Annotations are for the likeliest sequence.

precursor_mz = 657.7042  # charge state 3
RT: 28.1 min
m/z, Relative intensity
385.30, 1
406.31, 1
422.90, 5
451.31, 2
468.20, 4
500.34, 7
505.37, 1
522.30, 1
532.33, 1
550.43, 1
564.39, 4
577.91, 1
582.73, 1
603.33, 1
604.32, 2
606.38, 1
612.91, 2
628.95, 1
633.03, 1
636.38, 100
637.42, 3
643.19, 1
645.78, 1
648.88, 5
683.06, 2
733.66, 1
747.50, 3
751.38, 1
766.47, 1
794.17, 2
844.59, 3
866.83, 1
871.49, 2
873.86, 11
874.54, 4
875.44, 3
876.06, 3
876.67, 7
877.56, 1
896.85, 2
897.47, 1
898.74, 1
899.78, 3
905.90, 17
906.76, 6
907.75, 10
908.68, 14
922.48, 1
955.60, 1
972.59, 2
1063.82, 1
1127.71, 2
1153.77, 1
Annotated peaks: 874.54: y5, 794.17: b9^2
Candidate: [TMTpro]-TVTC[Carbamidomethyl]PM[Oxidation]SGK[TMTpro]PLR (prob. 90%)
Mods: a TMTpro tag on the N-terminus, carbamidomethylation on C4, oxidation on M6 and a TMTpro tag on K9 | Precursor error: -1.6 ppm | Share of listed intensity explained: 2% | Bonds covered: 2 of 11 | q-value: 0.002 | Protein: Nitric oxide synthase-interacting protein (NOSIP, Q9Y314) | Protein positions: 182-193 | Organism: Homo sapiens | Measured neutral mass: 1970.091 Da | Residues whose order the peaks leave open: T1-S7, G8-K9, P10-R12

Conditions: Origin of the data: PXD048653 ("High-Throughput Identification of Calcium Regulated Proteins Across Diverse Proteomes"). Material from Homo sapiens was analysed. Conditions of this sample: strain: HEK293T; material: cell lysate, soluble fraction after heating; treatment: thermal gradient 42-62 °C (PISA); fraction: 2. The enzyme used for digestion was trypsin. Note that the data were acquired on Orbitrap Eclipse with CID fragmentation. Fragment masses are of low resolution, good to about 0.5 m/z.